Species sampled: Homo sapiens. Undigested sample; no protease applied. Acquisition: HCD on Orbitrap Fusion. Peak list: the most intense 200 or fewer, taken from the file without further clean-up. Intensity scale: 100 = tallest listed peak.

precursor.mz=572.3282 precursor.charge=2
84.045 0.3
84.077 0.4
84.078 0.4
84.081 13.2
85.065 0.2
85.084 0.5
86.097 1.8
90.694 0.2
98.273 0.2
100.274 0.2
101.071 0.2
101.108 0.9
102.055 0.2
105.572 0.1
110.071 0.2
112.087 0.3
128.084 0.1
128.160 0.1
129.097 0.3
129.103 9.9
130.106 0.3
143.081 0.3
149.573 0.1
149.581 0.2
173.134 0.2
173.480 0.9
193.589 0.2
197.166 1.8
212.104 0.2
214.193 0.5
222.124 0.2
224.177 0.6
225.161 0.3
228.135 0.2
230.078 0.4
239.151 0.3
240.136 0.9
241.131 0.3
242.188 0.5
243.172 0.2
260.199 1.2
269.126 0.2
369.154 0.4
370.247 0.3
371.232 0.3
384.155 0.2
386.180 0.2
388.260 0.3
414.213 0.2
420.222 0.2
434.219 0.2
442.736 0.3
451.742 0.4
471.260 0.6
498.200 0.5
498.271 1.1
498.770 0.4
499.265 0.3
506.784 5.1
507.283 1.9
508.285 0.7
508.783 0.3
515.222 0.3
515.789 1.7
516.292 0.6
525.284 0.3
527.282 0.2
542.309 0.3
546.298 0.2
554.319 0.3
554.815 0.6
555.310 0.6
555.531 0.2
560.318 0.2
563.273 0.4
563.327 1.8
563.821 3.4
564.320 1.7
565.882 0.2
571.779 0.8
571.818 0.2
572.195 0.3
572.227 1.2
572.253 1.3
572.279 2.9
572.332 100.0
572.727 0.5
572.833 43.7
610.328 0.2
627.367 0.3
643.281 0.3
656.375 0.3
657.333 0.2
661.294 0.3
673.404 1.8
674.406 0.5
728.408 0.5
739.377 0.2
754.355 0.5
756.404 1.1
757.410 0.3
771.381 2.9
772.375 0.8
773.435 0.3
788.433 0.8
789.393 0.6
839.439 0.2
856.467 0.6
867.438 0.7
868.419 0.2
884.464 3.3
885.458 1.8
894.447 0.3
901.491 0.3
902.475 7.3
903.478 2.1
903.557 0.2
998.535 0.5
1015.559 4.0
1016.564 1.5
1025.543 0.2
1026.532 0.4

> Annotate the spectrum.
- 84.05: imm(E-H2O)
- 84.08: imm(K-NH3)
- 85.08: imm(K-NH3) M+1
- 86.10: imm(L/I)
- 101.07: imm(Q)
- 101.11: a1
- 102.06: imm(E)
- 112.09: imm(R-NH3)
- 214.19: a2
- 224.18: b2-H2O
- 225.16: b2-NH3
- 228.14: internal IN
- 230.08: internal ND
- 242.19: b2
- 243.17: y2-NH3
- 260.20: y2
- 370.25: y3-H2O
- 371.23: y3-NH3
- 386.18: internal NDR
- 388.26: y3
- 414.21: internal REQ
- 434.22: b7-NH3++
- 442.74: b7++
- 451.74: y7++
- 471.26: b4
- 498.27: b8-NH3++
- 498.77: b8-NH3++ M+1
- 499.27: internal INDR
- 506.78: b8++
- 507.28: b8++ M+1
- 515.22: internal NDRE
- 542.31: internal REQK
- 563.33: prec-H2O++
- 563.82: prec-NH3++
- 564.32: prec-NH3++ M+1
- 572.33: prec++
- 572.83: prec++ M+1
- 627.37: b5
- 656.38: y5-NH3
- 673.40: y5
- 674.41: y5 M+1
- 728.41: a6
- 739.38: b6-NH3
- 756.40: b6
- 757.41: b6 M+1
- 788.43: y6
- 856.47: a7
- 867.44: b7-NH3
- 884.46: b7
- 902.48: y7
- 903.48: y7 M+1
- 998.54: y8-NH3
- 1015.56: y8
- 1016.56: y8 M+1

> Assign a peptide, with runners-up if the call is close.
KINDREQKL
Match confidence: confident

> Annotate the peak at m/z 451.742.
m/z 451.742, ion y7++, the last 7 residues (NDREQKL), charge 2+.

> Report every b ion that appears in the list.
b2, b4, b5, b6, b7 and b8.